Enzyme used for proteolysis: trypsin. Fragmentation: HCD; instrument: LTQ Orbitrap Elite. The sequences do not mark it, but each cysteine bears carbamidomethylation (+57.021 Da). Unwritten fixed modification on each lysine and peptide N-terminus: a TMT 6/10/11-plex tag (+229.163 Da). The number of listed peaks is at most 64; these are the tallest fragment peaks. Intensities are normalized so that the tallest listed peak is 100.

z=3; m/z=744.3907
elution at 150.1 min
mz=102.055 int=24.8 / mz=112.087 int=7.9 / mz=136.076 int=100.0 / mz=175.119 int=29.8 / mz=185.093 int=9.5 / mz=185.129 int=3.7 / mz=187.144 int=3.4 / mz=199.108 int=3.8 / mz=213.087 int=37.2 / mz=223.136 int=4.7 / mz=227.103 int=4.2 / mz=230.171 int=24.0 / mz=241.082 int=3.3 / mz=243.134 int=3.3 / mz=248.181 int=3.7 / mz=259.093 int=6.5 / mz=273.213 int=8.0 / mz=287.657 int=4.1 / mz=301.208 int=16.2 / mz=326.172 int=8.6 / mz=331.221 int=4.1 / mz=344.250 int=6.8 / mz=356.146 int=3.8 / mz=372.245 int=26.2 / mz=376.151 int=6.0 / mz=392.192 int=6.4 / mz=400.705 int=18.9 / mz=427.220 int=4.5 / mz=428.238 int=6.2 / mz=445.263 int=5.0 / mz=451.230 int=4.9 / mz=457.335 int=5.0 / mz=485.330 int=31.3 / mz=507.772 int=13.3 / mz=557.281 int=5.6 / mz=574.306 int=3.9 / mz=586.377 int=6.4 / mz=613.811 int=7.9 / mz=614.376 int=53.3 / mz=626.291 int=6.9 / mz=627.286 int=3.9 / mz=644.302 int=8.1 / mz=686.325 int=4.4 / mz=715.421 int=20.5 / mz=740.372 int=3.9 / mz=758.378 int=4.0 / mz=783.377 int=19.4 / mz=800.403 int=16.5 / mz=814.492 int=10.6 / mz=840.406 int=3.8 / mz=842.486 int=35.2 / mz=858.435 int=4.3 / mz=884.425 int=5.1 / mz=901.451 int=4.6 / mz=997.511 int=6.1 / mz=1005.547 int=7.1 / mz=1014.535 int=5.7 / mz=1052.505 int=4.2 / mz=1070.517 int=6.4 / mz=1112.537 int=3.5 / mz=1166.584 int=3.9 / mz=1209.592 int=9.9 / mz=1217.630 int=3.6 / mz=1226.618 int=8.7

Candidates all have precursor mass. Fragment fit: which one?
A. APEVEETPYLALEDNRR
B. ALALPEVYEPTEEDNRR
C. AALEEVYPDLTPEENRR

C: AALEEVYPDLTPEENRR. Count the b and y ions that match: 5 for A, 6 for B and 21 for C.

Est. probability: 99%
Labelled peaks:
* 102.06 = immonium E
* 112.09 = immonium R-NH3
* 136.08 = immonium Y
* 175.12 = y1
* 185.09 = int(PD-CO)
* 185.13 = int(AL)
* 199.11 = int(TP)
* 213.09 = int(PD)
* 223.14 = y3^2
* 227.10 = int(PE)
* 230.17 = whole tag
* 241.08 = int(EE-H2O)
* 243.13 = int(LE)
* 259.09 = int(EE)
* 273.21 = a1
* 287.66 = y4^2
* 301.21 = b1
* 326.17 = int(PDL)
* 331.22 = y2
* 344.25 = a2
* 356.15 = int(PEE)
* 372.25 = b2
* 376.15 = int(YPD)
* 392.19 = y6-NH3^2
* 400.71 = y6^2
* 427.22 = int(PDLT)
* 428.24 = y3-NH3
* 445.26 = y3
* 451.23 = y7^2
* 457.34 = a3
* 485.33 = b3
* 507.77 = y8^2
* 557.28 = y4-NH3
* 574.31 = y4
* 586.38 = a4
* 613.81 = y10^2
* 614.38 = b4
* 626.29 = int(PEENR)
* 686.33 = y5-NH3
* 783.38 = y6-NH3
* 800.40 = y6
* 814.49 = a6
* 842.49 = b6
* 884.43 = y7-NH3
* 901.45 = y7
* 997.51 = y8-NH3
* 1005.55 = b7
* 1014.54 = y8
* 1112.54 = y9-NH3
* 1209.59 = y10-NH3
* 1217.63 = b9
* 1226.62 = y10